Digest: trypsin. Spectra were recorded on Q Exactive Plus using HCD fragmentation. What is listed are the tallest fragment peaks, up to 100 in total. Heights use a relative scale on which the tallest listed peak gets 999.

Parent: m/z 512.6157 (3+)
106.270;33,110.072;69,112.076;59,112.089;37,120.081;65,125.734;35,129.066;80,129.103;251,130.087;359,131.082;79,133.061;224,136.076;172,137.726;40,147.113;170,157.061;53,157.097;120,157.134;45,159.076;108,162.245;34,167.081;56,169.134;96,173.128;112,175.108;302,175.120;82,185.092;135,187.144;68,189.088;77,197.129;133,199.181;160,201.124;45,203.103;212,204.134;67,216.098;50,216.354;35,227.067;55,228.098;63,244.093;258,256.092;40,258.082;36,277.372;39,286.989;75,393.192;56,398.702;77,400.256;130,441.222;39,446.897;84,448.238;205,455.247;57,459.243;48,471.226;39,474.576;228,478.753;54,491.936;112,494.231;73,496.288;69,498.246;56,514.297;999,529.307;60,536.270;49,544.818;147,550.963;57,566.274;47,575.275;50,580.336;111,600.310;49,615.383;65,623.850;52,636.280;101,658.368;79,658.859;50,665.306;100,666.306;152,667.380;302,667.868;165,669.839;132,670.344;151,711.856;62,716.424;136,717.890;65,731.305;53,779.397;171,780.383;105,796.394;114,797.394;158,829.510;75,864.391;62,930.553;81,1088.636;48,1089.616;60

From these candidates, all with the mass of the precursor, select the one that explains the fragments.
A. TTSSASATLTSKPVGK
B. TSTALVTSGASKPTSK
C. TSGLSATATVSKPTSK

Answer: A (TTSSASATLTSKPVGK). Matched ions (b and y): 14 for A, 4 for B and 3 for C.

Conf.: 99%
Labelled peaks: 129.103: y1-H2O; 130.087: y1-NH3; 147.113: y1; 175.108: a2; 185.092: b2-H2O; 203.103: b2; 204.134: y2; 400.256: y4; 544.818: y11 2+; 580.336: y12 2+; 615.383: y6; 623.850: y13 2+; 658.368: y14-H2O 2+; 658.859: y14-NH3 2+; 667.380: y14 2+; 716.424: y7; 717.890: y15 2+; 829.510: y8; 930.553: y9; 1088.636: y11